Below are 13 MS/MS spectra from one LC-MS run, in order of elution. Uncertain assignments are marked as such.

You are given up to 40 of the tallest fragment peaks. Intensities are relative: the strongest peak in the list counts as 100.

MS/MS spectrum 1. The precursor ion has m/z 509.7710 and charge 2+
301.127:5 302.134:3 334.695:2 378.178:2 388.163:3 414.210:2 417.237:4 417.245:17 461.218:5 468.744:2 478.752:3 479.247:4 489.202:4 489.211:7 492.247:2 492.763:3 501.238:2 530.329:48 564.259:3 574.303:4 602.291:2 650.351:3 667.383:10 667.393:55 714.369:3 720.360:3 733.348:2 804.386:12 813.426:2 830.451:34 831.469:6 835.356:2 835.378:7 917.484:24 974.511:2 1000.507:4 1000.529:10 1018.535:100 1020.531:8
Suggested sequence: TSYHLIER - 0.99
Mods: none | Intensity explained: 72% | Measured neutral mass: 1017.527 Da
Labelled peaks:
ion	m/z
YH internal	301.127
SYH internal	388.163
y3	417.245
a4	461.218
b4	489.211
y4	530.329
b5	602.291
y5	667.393
y6-NH3	813.426
y6	830.451
y7	917.484
parent	1018.535

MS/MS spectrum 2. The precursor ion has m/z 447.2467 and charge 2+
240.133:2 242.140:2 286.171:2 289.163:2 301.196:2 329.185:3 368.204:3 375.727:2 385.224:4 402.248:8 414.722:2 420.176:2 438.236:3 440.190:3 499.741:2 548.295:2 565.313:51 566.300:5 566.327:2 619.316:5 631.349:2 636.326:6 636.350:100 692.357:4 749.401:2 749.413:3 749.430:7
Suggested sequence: GSIAYINR - 0.99
Mods: none | Intensity explained: 77% | Protein: Uncharacterized protein (A0A6M4B741) | Position in protein: 141-148 | Measured neutral mass: 892.479 Da
Labelled peaks:
ion	m/z
b3-H2O	240.133
y2	289.163
b4	329.185
y3-NH3	385.224
y3	402.248
y4	565.313
y5	636.350
y6	749.430

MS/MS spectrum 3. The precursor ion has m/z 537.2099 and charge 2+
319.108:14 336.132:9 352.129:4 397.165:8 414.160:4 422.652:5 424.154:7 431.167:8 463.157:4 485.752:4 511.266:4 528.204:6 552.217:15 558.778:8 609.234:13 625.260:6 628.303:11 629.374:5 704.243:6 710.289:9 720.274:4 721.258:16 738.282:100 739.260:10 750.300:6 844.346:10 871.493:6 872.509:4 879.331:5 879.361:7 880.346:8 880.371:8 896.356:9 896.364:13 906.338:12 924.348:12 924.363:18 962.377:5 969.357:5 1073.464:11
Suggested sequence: DNGHQGEWM - 0.99
Mods: none | Intensity explained: 57% | Measured neutral mass: 1072.405 Da
Labelled peaks:
ion	m/z
y2	336.132
y7-NH3^2	414.160
b4	424.154
parent-H2O^2	528.204
b5	552.217
b6	609.234
a7	710.289
b7-H2O	720.274
b7-NH3	721.258
b7	738.282
y7	844.346
a8	896.364
b8-H2O	906.338
b8	924.363

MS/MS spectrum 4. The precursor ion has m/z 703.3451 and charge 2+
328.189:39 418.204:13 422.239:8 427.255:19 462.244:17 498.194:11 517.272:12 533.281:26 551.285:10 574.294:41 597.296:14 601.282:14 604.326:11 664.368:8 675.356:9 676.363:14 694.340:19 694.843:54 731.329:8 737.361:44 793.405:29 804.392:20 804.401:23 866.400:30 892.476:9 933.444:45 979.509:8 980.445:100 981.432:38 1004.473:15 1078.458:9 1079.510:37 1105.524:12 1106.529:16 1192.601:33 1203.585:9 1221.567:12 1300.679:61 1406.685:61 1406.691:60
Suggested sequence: ALDTAEEAAAWTR with an M+1 precursor - 0.99
Mods: none | Intensity explained: 20% | Measured neutral mass: 1404.676 Da (M+1 peak)
Labelled peaks:
ion	m/z
y3	462.244
y4	533.281
b6	601.282
y5	604.326
y6	675.356
y6 isotope	676.363
y7	804.401
y8	933.444
y9	1004.473
y10	1105.524
y10 isotope	1106.529

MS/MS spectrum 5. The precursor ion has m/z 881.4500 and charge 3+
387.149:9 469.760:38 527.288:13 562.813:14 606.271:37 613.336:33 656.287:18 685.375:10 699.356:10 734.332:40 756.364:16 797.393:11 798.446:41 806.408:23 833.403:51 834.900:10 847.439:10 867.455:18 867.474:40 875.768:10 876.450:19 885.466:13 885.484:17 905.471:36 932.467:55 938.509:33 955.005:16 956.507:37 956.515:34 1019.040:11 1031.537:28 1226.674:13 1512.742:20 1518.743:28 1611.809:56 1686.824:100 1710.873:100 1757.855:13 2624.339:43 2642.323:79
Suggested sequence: RVNSEVLSAPATN(+0.98)GDVVVVQTQDDK - 0.95
Mods: deamidation on N13 | Intensity explained: 85% | Measured neutral mass: 2641.328 Da
Labelled peaks:
ion	m/z
b9-H2O^2	469.760
b10^2	527.288
b11^2	562.813
y5	606.271
b12^2	613.336
b6	685.375
b14^2	699.356
y6	734.332
b16-H2O^2	797.393
b7	798.446
b16^2	806.408
y7	833.403
y16-H2O^2	834.900
b17-NH3^2	847.439
b8-H2O	867.474
parent-NH3^3	875.768
b8	885.484
b18^2	905.471
y8	932.467
b9-H2O	938.509
b19^2	955.005
b9	956.515
b20^2	1019.040
y9	1031.537
b15	1512.742
y14	1518.743
b16	1611.809
y16	1686.824
b17	1710.873
y17	1757.855
parent	2642.323

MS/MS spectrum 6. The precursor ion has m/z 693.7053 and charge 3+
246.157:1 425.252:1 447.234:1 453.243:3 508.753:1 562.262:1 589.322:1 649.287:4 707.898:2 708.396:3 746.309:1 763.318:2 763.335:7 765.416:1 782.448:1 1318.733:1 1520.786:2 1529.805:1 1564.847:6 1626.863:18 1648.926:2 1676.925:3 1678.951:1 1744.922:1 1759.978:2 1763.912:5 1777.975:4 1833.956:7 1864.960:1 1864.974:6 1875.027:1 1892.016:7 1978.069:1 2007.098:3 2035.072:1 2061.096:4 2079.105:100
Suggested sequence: TLTHPN(+0.98)GLVVERPVGFDAR - 0.40
Measured neutral mass: 2078.094 Da
Labelled peaks:
ion	m/z
y2	246.157
a4	425.252
b4	453.243
y13^2	707.898
b13^2	708.396
y14^2	765.416
b12	1318.733
y14	1529.805
y15	1626.863
y16	1763.912
b17	1833.956
y17	1864.960
y18	1978.069
parent	2079.105

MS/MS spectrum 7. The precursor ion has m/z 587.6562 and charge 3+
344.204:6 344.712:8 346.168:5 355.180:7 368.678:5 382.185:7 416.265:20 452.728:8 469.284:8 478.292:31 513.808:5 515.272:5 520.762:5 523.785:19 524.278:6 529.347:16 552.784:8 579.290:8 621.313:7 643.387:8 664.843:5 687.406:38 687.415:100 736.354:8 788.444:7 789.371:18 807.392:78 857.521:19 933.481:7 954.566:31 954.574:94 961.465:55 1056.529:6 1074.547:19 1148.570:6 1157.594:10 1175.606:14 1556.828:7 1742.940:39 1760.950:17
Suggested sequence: WLH(+57.02)NQAPGITGLIQR - 0.45 or (+57.02)-WLHNQAPGITGLIQR - 0.25
The site of the modification is ambiguous.
Measured neutral mass: 1759.947 Da
Labelled peaks, taking the likeliest candidate:
ion	m/z
b5^2	368.678
y3	416.265
b7^2	452.728
y9-NH3^2	469.284
y4	529.347
b10-H2O^2	579.290
b12-NH3^2	664.843
y6	687.415
b5	736.354
b6-H2O	789.371
b6	807.392
y8	857.521
y9	954.574
b8	961.465
b9-H2O	1056.529
b9	1074.547
b10-H2O	1157.594
b10	1175.606
parent	1760.950

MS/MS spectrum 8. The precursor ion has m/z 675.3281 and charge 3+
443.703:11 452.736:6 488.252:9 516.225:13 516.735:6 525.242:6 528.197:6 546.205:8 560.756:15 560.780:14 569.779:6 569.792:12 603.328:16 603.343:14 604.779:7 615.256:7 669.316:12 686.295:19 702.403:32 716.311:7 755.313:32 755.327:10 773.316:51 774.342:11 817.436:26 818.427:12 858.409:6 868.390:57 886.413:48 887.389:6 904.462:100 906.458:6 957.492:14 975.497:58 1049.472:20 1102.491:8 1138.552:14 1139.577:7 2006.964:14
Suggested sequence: TDHFNASLYASDVEDVLK - 0.99
Mods: none | Intensity explained: 83% | Measured neutral mass: 2022.962 Da
Labelled peaks:
ion	m/z
b8^2	443.703
y8^2	452.736
y9^2	488.252
b9-H2O^2	516.225
b9-NH3^2	516.735
b9^2	525.242
b10^2	560.756
y10-H2O^2	560.780
y10^2	569.779
y5	603.328
b5	615.256
parent-H2O^3	669.316
b6	686.295
y6	702.403
b7-H2O	755.313
b7	773.316
y7	817.436
a8	858.409
b8-H2O	868.390
b8	886.413
y8	904.462
y9-H2O	957.492
y9	975.497
b9	1049.472
b10-H2O	1102.491
y10	1138.552

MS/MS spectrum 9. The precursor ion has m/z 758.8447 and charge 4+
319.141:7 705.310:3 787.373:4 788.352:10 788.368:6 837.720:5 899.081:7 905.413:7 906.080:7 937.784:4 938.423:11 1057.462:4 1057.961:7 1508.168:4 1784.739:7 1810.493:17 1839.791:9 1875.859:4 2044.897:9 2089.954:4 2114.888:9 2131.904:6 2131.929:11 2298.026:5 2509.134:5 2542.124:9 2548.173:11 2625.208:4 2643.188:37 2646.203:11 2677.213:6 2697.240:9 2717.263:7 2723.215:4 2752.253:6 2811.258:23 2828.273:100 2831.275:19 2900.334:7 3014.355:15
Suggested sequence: GFNATGEHETISYHEELESIQEHIFD - 0.90
Mods: none | Intensity explained: 63% | Protein: Uncharacterized protein (A0A6M4B9T0) | Position in protein: 387-412 | Measured neutral mass: 3031.350 Da
Labelled peaks:
ion	m/z
b3	319.141
y6	788.352
y23^3	905.413
y15^2	938.423
b19-H2O^2	1057.462
b19-NH3^2	1057.961
b16-H2O	1784.739
y15	1875.859
b18	2044.897
y17	2089.954
b19-NH3	2114.888
b19	2131.929
y21	2542.124
y22-H2O	2625.208
y22	2643.188
y23-NH3	2697.240
b24	2752.253
y24-NH3	2811.258
y24	2828.273

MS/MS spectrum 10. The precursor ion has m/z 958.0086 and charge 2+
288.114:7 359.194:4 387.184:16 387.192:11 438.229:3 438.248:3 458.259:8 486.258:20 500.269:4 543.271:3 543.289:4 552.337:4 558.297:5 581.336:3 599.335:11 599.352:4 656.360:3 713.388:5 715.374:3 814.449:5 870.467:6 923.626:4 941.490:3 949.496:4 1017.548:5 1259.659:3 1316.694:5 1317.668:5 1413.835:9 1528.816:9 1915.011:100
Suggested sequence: ASEVVIGGANFFGVLGH(+15.99)PK - 0.20 or ASEVVIGGANFFGVLGHP(+15.99)K - 0.05
The site of the modification is ambiguous.
Measured neutral mass: 1914.003 Da
Labelled peaks, taking the likeliest candidate:
ion	m/z
b3	288.114
a4	359.194
b4	387.184
a5	458.259
b5	486.258
b6-H2O	581.336
b6	599.335
b7	656.360
b8	713.388
y14^2	715.374
y16^2	814.449
y8	870.467
parent-NH3^2	949.496
y9	1017.548
y12	1259.659
y13	1316.694
y15	1528.816
parent	1915.011

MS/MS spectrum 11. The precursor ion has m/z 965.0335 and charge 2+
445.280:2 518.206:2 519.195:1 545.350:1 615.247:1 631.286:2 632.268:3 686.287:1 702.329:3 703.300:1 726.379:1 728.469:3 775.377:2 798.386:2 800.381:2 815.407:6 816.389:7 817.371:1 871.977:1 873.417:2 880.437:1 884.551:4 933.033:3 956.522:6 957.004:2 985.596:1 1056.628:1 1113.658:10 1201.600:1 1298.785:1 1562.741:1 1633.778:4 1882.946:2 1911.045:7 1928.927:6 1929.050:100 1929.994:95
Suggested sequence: GM(+15.99)N(+0.98)AQLAIGATGVALVAAGVK - 0.70 or GM(+15.99)NAQ(+0.98)LAIGATGVALVAAGVK - 0.10
The site of the modification is ambiguous.
Protein: Internal (Core) protein (A0A6M4B765) | Position in protein: 71-91 | Measured neutral mass: 1928.052 Da
Labelled peaks, taking the likeliest candidate:
ion	m/z
y5	445.280
b5	519.195
b6-NH3	615.247
b6	632.268
b7-NH3	686.287
b7	703.300
y8	728.469
b8-H2O	798.386
b8	816.389
b9	873.417
y10	884.551
parent-NH3^2	956.522
y11	985.596
y12	1056.628
y13	1113.658
b13	1201.600
parent	1929.050

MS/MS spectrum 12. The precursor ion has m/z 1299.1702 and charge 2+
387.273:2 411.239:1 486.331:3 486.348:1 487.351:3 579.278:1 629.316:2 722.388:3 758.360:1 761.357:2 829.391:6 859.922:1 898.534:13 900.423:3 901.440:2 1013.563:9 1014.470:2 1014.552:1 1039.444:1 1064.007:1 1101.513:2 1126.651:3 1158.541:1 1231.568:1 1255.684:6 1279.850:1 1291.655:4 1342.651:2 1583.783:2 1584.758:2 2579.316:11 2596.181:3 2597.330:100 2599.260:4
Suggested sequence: SAEVLEEAANSGAIELDPDTVVVLR - 0.99
Mods: none | Intensity explained: 77% | Measured neutral mass: 2596.326 Da
Labelled peaks:
ion	m/z
y3	387.273
y4	486.348
b6	629.316
b7	758.360
b8	829.391
y8	898.534
b9	900.423
y9	1013.563
b10	1014.470
b11	1101.513
y10	1126.651
b12	1158.541
y11	1255.684
b14	1342.651
b16	1584.758
parent	2597.330

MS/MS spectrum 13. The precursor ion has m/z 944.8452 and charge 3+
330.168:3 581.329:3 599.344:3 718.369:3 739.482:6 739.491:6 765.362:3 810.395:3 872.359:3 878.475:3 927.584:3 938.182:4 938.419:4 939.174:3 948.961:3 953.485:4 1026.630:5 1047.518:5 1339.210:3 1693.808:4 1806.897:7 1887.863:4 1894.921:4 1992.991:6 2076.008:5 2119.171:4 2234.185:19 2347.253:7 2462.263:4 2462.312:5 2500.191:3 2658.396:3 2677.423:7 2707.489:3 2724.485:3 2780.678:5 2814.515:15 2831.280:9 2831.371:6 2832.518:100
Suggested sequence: GVTLDLN(+0.98)GGTLDNHDLGLVSTPGALLLR - 0.75 or GVTLDLNGGTLDN(+0.98)HDLGLVSTPGALLLR - 0.05
The site of the modification is ambiguous.
Measured neutral mass: 2831.514 Da
Labelled peaks, taking the likeliest candidate:
ion	m/z
TLD internal	330.168
b6-H2O	581.329
b6	599.344
y7	739.482
b9-H2O	810.395
parent-NH3^3	939.174
b19^2	953.485
y10	1026.630
b21^2	1047.518
b17	1693.808
b18	1806.897
b20	1992.991
b21-H2O	2076.008
y21	2119.171
y22	2234.185
y23	2347.253
y24	2462.312
b27	2658.396
parent	2832.518

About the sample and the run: Proteins extracted in SDT buffer at 95°C, FASP digestion with trypsin, peptides extracted with formic acid/acetonitrile into PEG-preloaded vials; nanoLC (RSLC, 2-column, 108 min) DDA on timsTOF HT. Protein digestion was performed with trypsin. Data were collected on timsTOF HT.